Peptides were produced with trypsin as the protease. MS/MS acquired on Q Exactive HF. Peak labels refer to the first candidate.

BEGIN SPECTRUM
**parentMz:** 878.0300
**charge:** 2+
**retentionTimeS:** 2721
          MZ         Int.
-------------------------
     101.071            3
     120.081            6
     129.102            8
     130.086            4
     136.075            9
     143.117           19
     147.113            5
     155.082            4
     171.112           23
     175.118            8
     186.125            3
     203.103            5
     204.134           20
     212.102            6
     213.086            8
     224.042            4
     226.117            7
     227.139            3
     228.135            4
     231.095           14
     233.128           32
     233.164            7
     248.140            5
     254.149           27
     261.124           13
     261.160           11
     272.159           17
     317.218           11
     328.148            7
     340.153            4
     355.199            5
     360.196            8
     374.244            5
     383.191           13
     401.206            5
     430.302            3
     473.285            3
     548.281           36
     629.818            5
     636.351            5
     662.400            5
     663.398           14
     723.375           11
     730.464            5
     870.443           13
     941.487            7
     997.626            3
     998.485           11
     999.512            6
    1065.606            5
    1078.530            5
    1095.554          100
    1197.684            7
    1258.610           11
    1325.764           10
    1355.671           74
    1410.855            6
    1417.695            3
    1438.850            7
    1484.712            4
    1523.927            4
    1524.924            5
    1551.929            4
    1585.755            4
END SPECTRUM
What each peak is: 147.113 y1 +K, 204.134 y2 +G, 317.218 y3 +I, 430.302 y4 +L, 261.160 b2 +FL, 374.244 b3 +L, 730.464 b6 +VTR, 997.626 b9 +PAV, 1197.684 b11 +AE, 1325.764 b12 +Q, 1438.850 b13 +L, 1551.929 b14 +I, 129.102 y1-H2O, 130.086 y1-NH3, 186.125 y2-H2O, 233.164 a2, 1410.855 a13, 1523.927 a14, 101.071 immonium Q, 120.081 immonium F, 1524.924 a14 isotope
Best match: FLLVTRPAVAEQLIGK (secure)
Formula: C82H139N21O21 | Calculated monoisotopic mass: 1754.0454 Da | Precursor mass error: +0.0 ppm | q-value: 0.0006 | Residues whose order the peaks leave open: F1-L2, V4-R6, P7-V9, A10-E11
Probably co-isolated: AVTEPYPGAFSYLGQR [z=2] - 171.112 b2, 175.118 y1, 272.159 b3, 360.196 y3, 401.206 b4, 473.285 y4, 636.351 y5, 723.375 y6, 870.443 y7, 941.487 y8, 1095.554 y10, 1355.671 y12, 1484.712 y13